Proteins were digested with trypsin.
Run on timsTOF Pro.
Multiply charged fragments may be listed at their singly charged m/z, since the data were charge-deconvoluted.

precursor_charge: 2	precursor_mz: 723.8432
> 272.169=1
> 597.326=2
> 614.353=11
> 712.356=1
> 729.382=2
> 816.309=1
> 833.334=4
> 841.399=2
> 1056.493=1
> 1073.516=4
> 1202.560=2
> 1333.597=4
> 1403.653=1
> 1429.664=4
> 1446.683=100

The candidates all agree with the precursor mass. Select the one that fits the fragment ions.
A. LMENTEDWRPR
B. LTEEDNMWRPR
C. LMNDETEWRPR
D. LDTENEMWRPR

The answer is A.

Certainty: secure, 99%
Interpreted peaks:
y2 +PR: 272.169
y4 +WR: 614.353
y5 +D: 729.382
y8 +NTE: 1073.516
y9 +E: 1202.560
y10 +M: 1333.597
b7: 833.334
y4-17: 597.326
y5-17: 712.356
y6-17: 841.399
y8-17: 1056.493
b7-17: 816.309
prec: 1446.683